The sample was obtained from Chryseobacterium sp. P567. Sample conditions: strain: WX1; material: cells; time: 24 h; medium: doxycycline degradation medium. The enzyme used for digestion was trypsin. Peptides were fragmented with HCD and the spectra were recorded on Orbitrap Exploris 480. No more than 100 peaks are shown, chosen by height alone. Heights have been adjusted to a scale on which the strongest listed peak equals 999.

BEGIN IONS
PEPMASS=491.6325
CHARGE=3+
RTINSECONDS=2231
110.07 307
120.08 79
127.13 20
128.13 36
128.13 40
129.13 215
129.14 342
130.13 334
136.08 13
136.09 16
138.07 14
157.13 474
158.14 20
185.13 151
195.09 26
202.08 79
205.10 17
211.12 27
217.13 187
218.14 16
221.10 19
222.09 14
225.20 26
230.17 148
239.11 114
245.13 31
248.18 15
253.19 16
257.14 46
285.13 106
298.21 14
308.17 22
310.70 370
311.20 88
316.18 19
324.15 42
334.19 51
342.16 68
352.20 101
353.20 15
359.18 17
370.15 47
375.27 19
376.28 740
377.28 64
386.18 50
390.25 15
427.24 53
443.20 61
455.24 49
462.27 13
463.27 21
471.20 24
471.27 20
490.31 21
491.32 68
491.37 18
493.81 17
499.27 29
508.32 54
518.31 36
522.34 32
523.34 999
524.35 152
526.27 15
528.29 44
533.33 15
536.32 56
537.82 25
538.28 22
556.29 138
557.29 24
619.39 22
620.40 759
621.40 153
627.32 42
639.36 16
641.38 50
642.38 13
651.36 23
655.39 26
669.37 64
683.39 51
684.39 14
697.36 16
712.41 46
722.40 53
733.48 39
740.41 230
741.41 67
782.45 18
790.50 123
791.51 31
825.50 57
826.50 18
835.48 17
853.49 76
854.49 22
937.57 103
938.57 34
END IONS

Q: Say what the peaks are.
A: [(376.28, "y1"), (523.34, "y2"), (620.40, "y3"), (310.70, "y3(2+)"), (733.48, "y4"), (790.50, "y5"), (937.57, "y6"), (537.82, "y7(2+)"), (185.13, "b2"), (298.21, "b3"), (536.32, "b5"), (683.39, "b6"), (740.41, "b7"), (853.49, "b8"), (427.24, "b8(2+)"), (518.31, "b5-H2O"), (722.40, "b7-H2O"), (835.48, "b8-H2O"), (157.13, "a2"), (508.32, "a5"), (655.39, "a6"), (712.41, "a7"), (825.50, "a8"), (205.10, "internal FG"), (211.12, "internal TH-CO"), (217.13, "internal PF-CO"), (221.10, "internal TH-H2O"), (239.11, "internal TH"), (245.13, "internal PF"), (257.14, "internal HF-CO"), (285.13, "internal HF"), (334.19, "internal LTH-H2O"), (342.16, "internal HFG"), (352.20, "internal LTH"), (386.18, "internal THF"), (443.20, "internal THFG"), (455.24, "internal HFGL"), (499.27, "internal LTHF"), (110.07, "H immonium"), (120.08, "F immonium"), (230.17, "cleaved tag"), (127.13, "tag reporter"), (128.13, "tag reporter"), (128.13, "tag reporter"), (129.13, "tag reporter"), (129.14, "tag reporter"), (130.13, "tag reporter"), (158.14, "a2 13C"), (218.14, "internal PF-CO 13C"), (311.20, "y3(2+) 13C"), (353.20, "internal LTH 13C"), (377.28, "y1 13C"), (524.35, "y2 13C"), (621.40, "y3 13C"), (684.39, "b6 13C"), (741.41, "b7 13C"), (791.51, "y5 13C"), (826.50, "a8 13C"), (854.49, "b8 13C"), (938.57, "y6 13C")]

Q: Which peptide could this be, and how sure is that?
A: ALLTHFGLPFK[TMT6plex]
Estimated confidence: 0.99
Competing matches: none